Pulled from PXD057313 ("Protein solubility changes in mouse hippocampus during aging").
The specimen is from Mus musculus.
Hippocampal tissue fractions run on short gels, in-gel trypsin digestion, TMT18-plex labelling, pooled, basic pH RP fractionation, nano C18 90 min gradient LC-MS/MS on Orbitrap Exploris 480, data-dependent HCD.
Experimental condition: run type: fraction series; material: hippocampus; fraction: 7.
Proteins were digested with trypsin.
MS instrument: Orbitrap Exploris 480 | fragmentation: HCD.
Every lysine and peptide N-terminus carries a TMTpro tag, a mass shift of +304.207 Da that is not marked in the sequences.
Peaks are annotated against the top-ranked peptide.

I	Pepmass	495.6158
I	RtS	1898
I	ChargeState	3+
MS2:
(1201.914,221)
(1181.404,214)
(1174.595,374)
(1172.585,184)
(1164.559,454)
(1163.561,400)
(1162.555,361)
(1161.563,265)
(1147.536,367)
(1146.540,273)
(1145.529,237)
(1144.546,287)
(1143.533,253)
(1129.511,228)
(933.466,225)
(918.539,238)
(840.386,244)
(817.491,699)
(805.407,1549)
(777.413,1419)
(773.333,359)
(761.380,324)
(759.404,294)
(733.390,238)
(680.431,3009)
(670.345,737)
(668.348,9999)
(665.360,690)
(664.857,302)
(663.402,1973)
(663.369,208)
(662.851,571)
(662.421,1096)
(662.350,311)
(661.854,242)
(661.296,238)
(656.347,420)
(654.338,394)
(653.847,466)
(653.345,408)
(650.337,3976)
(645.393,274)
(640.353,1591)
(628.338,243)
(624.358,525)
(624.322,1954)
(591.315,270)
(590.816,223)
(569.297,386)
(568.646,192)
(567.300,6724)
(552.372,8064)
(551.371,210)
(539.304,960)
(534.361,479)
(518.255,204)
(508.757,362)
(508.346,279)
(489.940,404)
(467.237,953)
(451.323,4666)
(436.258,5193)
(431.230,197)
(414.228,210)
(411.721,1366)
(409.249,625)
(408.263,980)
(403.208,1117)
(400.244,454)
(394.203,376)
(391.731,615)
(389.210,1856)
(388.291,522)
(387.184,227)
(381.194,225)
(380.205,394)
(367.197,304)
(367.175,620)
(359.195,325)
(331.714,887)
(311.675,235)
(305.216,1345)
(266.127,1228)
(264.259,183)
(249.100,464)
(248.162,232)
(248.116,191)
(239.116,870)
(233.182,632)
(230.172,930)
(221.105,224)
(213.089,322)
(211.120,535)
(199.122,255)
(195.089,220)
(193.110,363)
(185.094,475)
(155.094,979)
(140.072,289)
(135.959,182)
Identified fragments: int TH-CO 211.120, int TH-H2O 221.105, int TH 239.116, int HQ 266.127, whole tag 305.216, y3-H2O 2+ 331.714, int THQ 367.175, b4-H2O 2+ 394.203, y4-H2O 2+ 400.244, b4 2+ 403.208, a1 408.263, y4 2+ 409.249, b1 436.258, y1 451.323, b5 2+ 467.237, precursor-NH3 3+ 489.940, b6-H2O 2+ 508.757, y2-H2O 534.361, a2 539.304, y2 552.372, b2 567.300, a3 640.353, b3-H2O 650.337, y3-H2O 662.421, y3-NH3 663.402, b3 668.348, y3 680.431, a4 777.413, b4 805.407, y4 817.491, y5 918.539, b5 933.466
Peptide: MMTHQTK
Conf.: firm
Modified residues: only the fixed ones; Chemical formula: C51[13C]14H111N13[15N]4O17S2; Mass error: +8.0 ppm; Explained intensity: 70%; Observed mass: 1483.826 Da